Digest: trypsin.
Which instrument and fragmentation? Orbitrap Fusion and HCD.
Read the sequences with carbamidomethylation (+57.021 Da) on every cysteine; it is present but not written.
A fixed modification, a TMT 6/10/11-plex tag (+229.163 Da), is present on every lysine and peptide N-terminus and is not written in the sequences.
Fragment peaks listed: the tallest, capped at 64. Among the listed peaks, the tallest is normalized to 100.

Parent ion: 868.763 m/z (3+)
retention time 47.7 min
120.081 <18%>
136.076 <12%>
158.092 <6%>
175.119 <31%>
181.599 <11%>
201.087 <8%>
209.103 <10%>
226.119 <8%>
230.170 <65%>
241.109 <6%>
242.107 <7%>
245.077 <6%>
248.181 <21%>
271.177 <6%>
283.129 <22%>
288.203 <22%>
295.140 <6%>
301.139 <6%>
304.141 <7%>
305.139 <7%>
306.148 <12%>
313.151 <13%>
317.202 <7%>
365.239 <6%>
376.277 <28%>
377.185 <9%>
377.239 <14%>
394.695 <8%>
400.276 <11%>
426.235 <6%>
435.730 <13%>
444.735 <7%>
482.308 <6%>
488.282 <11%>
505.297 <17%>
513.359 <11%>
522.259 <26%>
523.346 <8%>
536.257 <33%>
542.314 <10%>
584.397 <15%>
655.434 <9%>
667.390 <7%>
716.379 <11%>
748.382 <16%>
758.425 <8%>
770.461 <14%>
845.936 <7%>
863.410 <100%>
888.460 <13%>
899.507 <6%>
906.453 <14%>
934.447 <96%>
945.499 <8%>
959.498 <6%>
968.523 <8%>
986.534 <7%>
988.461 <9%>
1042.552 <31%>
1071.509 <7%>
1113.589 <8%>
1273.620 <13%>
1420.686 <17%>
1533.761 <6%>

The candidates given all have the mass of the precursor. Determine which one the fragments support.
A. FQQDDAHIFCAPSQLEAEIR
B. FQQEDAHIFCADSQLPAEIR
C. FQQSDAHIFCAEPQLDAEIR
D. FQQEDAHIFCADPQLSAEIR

Answer: A, FQQDDAHIFCAPSQLEAEIR.

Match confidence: secure, 99%
Explained peaks:
F immonium: 120.081
y1-NH3: 158.092
y1: 175.119
internal EA: 201.087
internal AH: 209.103
cleaved tag: 230.170
y2-NH3: 271.177
y2: 288.203
internal PSQ-H2O: 295.140
internal PSQ: 313.151
b1: 377.239
internal PSQL: 426.235
y4: 488.282
b2: 505.297
b7 2+: 536.257
b4: 748.382
b5: 863.410
a6: 906.453
b6: 934.447
y8: 945.499
y9: 1042.552
b7: 1071.509
y10: 1113.589
y11: 1273.620
y12: 1420.686
y13: 1533.761